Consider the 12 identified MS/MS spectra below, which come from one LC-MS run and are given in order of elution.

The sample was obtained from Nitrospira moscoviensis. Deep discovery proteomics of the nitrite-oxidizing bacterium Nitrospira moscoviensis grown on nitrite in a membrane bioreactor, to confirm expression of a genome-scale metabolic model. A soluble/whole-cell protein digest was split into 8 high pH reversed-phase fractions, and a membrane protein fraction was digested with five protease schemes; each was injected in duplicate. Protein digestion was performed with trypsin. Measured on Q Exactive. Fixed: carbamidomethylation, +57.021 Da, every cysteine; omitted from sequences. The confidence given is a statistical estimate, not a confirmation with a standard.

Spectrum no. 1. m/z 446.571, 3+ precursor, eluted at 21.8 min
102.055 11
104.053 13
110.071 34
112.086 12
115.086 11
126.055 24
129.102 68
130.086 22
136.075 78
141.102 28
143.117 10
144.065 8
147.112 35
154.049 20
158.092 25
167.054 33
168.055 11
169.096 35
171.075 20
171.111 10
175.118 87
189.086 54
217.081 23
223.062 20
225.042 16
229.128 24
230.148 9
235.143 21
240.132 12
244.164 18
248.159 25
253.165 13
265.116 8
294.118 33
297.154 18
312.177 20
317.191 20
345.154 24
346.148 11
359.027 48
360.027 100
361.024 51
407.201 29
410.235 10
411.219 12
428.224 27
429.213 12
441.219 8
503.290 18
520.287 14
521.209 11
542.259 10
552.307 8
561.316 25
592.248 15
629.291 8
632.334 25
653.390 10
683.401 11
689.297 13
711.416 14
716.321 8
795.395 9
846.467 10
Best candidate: SELRPTGSVYTK
Estimated confidence: fairly confident
Molecular formula: C58H96N16O20
Calculated mass: 1336.6987 Da
Marked peaks: 147.112 [y1], 248.159 [y2], 411.219 [y3], 561.316 [y10²⁺], 217.081 [b2], 129.102 [y1-H2O], 130.086 [y1-NH3], 230.148 [y2-H2O], 552.307 [y10-H2O²⁺], 189.086 [a2], 102.055 [imm E], 112.086 [imm R-NH3], 136.075 [imm Y]

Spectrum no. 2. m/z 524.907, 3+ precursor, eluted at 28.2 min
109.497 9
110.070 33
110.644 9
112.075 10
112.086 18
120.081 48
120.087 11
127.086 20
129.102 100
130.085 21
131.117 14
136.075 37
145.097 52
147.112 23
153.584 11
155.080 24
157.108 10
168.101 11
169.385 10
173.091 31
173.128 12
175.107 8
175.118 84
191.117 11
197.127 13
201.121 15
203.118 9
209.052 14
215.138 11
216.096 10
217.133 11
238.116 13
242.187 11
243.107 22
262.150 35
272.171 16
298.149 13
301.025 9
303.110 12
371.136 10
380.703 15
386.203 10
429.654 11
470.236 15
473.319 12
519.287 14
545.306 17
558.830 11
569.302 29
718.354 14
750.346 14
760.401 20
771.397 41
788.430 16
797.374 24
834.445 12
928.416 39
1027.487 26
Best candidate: ATAGNMVMYDRTDK
Estimated confidence: fairly confident
Molecular formula: C64H105N19O23S2
Calculated mass: 1571.7072 Da
Marked peaks: 147.112 [y1], 519.287 [y4], 797.374 [y6], 928.416 [y7], 1027.487 [y8], 173.091 [b2], 129.102 [y1-H2O], 130.085 [y1-NH3], 155.080 [b2-H2O], 145.097 [a2], 243.107 [internal AGN], 303.110 [internal GNM], 112.086 [imm R-NH3], 136.075 [imm Y]

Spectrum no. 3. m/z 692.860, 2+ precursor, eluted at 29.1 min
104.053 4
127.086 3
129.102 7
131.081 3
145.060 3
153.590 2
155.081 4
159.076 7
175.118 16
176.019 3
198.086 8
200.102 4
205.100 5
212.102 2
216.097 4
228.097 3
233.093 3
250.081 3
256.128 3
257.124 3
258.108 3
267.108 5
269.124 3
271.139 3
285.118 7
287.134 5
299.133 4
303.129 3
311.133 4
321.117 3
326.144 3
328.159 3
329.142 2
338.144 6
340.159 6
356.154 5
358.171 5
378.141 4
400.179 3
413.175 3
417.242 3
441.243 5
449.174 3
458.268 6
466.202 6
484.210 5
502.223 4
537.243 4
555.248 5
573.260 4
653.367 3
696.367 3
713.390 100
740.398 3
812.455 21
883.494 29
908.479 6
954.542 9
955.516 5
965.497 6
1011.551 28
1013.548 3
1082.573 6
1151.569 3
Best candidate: GSASAGAAVPASPSVR
Estimated confidence: confident
Molecular formula: C57H97N19O21
Calculated mass: 1383.7106 Da
Marked peaks: 175.118 [y1], 458.268 [y4], 713.390 [y7], 812.455 [y8], 883.494 [y9], 954.542 [y10], 1011.551 [y11], 145.060 [b2], 216.097 [b3], 303.129 [b4], 502.223 [b7], 573.260 [b8], 441.243 [y4-NH3], 696.367 [y7-NH3], 198.086 [b3-H2O], 285.118 [b4-H2O], 356.154 [b5-H2O], 413.175 [b6-H2O], 484.210 [b7-H2O], 555.248 [b8-H2O], 131.081 [internal SA-CO], 159.076 [internal SA], 200.102 [internal AGA], 256.128 [internal PAS], 271.139 [internal AGAA], 287.134 [internal ASAG]
Another precursor seems to contribute: MTGEGPASHVLER, 2+, precursor 692.34. Ions: 233.093 [b2], 417.242 [y3], 653.367 [y5], 740.398 [y6], 1151.569 [y11]

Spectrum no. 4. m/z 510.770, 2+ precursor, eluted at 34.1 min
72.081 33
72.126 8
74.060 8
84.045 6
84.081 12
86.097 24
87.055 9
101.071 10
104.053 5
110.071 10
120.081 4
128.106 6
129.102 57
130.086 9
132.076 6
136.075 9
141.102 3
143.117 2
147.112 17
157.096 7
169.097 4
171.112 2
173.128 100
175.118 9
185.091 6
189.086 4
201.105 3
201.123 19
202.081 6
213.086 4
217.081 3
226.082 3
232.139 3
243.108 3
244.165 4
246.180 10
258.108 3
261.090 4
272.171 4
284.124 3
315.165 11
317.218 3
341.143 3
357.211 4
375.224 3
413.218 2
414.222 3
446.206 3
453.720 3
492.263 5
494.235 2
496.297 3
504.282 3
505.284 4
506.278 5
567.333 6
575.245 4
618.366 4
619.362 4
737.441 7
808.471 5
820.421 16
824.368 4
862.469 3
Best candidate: TVSNLMEVK
Estimated confidence: fairly confident
Molecular formula: C43H77N11O15S
Calculated mass: 1019.5321 Da
Marked peaks: 147.112 [y1], 246.180 [y2], 375.224 [y3], 820.421 [y7], 201.123 [b2], 129.102 [y1-H2O], 130.086 [y1-NH3], 357.211 [y3-H2O], 74.060 [a1], 173.128 [a2], 202.081 [internal SN], 261.090 [internal ME], 315.165 [internal SNL], 446.206 [internal SNLM], 72.081 [imm V], 84.045 [imm E-H2O], 84.081 [imm K-NH3], 86.097 [imm L/I], 87.055 [imm N], 104.053 [imm M]

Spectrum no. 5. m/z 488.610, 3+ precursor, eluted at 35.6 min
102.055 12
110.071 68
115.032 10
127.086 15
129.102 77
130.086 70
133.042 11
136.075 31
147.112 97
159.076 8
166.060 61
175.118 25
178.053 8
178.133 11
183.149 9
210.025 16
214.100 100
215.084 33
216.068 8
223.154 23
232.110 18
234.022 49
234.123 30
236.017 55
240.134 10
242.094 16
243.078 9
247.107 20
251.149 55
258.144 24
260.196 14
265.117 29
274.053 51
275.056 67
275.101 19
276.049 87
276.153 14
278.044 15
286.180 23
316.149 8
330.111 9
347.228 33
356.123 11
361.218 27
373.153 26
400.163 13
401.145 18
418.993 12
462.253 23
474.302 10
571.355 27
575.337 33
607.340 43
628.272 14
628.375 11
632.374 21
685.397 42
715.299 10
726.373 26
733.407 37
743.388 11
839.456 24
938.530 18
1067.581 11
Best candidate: IHPTRIEEIVEK
Estimated confidence: fairly confident
Molecular formula: C65H110N18O20
Calculated mass: 1462.8144 Da
Marked peaks: 147.112 [y1], 276.153 [y2], 607.340 [y10²⁺], 251.149 [b2], 129.102 [y1-H2O], 130.086 [y1-NH3], 258.144 [y2-H2O], 223.154 [a2], 726.373 [internal PTRIEE], 102.055 [imm E], 110.071 [imm H]
Another precursor seems to contribute: EYGGPLSVR, 2+, precursor 489.25. Ions: 175.118 [y1], 361.218 [y3], 474.302 [y4], 571.355 [y5], 628.375 [y6], 685.397 [y7]

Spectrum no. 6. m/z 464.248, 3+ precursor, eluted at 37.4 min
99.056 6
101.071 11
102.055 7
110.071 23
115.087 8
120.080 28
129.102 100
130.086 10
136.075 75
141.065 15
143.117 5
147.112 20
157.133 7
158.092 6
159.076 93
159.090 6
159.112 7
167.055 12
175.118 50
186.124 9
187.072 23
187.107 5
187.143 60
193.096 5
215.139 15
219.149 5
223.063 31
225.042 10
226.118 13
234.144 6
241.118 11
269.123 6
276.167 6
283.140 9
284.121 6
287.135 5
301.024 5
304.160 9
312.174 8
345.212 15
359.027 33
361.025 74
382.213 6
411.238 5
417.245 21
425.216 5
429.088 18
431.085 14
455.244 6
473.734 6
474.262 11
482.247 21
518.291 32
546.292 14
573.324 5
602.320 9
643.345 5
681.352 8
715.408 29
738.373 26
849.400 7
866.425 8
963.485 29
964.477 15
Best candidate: DALKPQGYTLER
Estimated confidence: confident
Molecular formula: C61H99N17O20
Calculated mass: 1389.7252 Da
Marked peaks: 175.118 [y1], 304.160 [y2], 417.245 [y3], 518.291 [y4], 681.352 [y5], 738.373 [y6], 866.425 [y7], 963.485 [y8], 482.247 [y8²⁺], 546.292 [y9²⁺], 187.072 [b2], 158.092 [y1-NH3], 287.135 [y2-NH3], 849.400 [y7-NH3], 473.734 [y8-NH3²⁺], 159.076 [a2], 283.140 [internal PQG], 101.071 [imm Q], 102.055 [imm E], 136.075 [imm Y]

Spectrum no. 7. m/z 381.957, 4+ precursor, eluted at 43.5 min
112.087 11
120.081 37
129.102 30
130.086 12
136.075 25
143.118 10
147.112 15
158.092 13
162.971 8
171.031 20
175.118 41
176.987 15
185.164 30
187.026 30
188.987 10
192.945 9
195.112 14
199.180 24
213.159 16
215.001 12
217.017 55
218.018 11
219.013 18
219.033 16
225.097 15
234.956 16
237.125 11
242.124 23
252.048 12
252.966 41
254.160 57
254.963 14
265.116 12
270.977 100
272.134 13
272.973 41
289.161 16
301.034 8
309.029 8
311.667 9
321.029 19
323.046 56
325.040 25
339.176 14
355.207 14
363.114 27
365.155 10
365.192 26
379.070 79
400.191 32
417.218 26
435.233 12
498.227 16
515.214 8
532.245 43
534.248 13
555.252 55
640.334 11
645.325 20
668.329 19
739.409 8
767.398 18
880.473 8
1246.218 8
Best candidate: RPEDGIVLIDQNR
Estimated confidence: confident
Molecular formula: C64H109N21O22
Calculated mass: 1523.8056 Da
Marked peaks: 175.118 [y1], 289.161 [y2], 417.218 [y3], 532.245 [y4], 645.325 [y5], 254.160 [b2], 498.227 [b4], 555.252 [b5], 668.329 [b6], 767.398 [b7], 880.473 [b8], 158.092 [y1-NH3], 272.134 [y2-NH3], 400.191 [y3-NH3], 515.214 [y4-NH3], 365.192 [b3-H2O], 355.207 [a3], 640.334 [a6], 739.409 [a7], 112.087 [imm R-NH3]

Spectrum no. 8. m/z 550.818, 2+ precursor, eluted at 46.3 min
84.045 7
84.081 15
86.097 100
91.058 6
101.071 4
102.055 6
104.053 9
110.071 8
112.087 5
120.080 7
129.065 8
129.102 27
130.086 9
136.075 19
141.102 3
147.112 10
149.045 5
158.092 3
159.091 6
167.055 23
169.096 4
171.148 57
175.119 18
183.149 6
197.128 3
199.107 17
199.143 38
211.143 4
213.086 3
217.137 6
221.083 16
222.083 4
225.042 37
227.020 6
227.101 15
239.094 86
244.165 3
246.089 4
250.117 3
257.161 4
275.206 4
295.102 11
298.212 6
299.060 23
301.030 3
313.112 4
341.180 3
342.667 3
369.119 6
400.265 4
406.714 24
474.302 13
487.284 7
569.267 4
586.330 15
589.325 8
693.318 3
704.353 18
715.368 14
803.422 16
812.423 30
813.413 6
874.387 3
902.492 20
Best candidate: VVVVDDSLVR
Estimated confidence: confident
Molecular formula: C48H85N13O16
Calculated mass: 1099.6237 Da
Marked peaks: 175.119 [y1], 474.302 [y4], 589.325 [y5], 704.353 [y6], 803.422 [y7], 902.492 [y8], 199.143 [b2], 298.212 [b3], 158.092 [y1-NH3], 257.161 [y2-NH3], 171.148 [a2], 86.097 [imm L/I], 112.087 [imm R-NH3]

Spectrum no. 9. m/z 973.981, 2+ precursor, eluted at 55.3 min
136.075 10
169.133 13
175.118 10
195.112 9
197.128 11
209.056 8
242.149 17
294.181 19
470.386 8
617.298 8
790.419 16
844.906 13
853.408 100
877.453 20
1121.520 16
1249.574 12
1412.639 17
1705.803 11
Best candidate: LQPPVYQEDSPYQQVR
Estimated confidence: fairly confident
Molecular formula: C87H131N23O28
Calculated mass: 1945.9534 Da
Marked peaks: 175.118 [y1], 790.419 [y6], 877.453 [y7], 1121.520 [y9], 1249.574 [y10], 1412.639 [y11], 1705.803 [y14], 853.408 [y14²⁺], 242.149 [b2], 169.133 [internal PV-CO], 195.112 [internal PP], 197.128 [internal PV], 294.181 [internal PPV], 136.075 [imm Y]

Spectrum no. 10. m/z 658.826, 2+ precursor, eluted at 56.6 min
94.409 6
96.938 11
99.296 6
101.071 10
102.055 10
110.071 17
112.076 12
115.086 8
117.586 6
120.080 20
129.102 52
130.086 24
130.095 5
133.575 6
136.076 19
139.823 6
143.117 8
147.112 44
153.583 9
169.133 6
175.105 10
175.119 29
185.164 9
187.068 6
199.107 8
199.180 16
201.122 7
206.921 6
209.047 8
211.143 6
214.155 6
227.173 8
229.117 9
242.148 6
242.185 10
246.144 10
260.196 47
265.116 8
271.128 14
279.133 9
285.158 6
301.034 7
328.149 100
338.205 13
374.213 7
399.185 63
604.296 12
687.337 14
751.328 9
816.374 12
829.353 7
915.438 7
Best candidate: [-17.0265]-QLIVEM[+15.9949]ETQAR
Estimated confidence: fairly confident
Molecular formula: C55H93N15O20S
Calculated mass: 1315.6442 Da
Marked peaks: 175.119 [y1], 374.213 [y3], 604.296 [y5], 751.328 [y6], 338.205 [b3], 687.337 [y6-CH4SO], 101.071 [imm Q], 102.055 [imm E]

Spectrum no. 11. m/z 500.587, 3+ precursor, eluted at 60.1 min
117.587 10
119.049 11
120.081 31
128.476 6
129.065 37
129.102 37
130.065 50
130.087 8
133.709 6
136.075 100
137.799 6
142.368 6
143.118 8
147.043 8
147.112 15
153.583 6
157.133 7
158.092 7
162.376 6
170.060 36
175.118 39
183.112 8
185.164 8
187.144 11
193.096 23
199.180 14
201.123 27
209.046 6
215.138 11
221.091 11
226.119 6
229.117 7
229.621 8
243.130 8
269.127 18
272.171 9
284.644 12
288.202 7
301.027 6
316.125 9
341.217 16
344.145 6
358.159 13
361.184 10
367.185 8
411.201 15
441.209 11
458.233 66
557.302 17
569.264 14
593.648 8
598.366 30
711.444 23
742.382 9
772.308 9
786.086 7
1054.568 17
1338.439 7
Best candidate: EWIIESGVQPGER
Estimated confidence: fairly confident
Molecular formula: C66H102N18O22
Calculated mass: 1498.7416 Da
Marked peaks: 175.118 [y1], 361.184 [y3], 458.233 [y4], 229.621 [y4²⁺], 742.382 [y7], 316.125 [b2], 158.092 [y1-NH3], 441.209 [y4-NH3], 569.264 [y5-NH3], 284.644 [y5-H2O²⁺], 411.201 [b3-H2O]

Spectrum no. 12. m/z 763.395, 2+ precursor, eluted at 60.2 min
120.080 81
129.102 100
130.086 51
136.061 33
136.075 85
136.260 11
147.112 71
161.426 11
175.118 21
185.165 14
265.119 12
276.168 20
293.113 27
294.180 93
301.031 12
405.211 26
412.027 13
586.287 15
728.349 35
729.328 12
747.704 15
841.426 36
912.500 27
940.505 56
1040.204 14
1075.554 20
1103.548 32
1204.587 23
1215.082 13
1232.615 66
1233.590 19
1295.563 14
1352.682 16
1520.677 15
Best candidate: VLDREDLVYEFK
Estimated confidence: fairly confident
Molecular formula: C70H108N16O22
Calculated mass: 1524.7824 Da
Marked peaks: 147.112 [y1], 294.180 [y2], 586.287 [y4], 728.349 [b6], 841.426 [b7], 940.505 [b8], 1232.615 [b10], 129.102 [y1-H2O], 130.086 [y1-NH3], 276.168 [y2-H2O], 405.211 [y3-H2O], 185.165 [a2], 265.119 [internal YE-CO], 293.113 [internal YE], 120.080 [imm F], 136.075 [imm Y]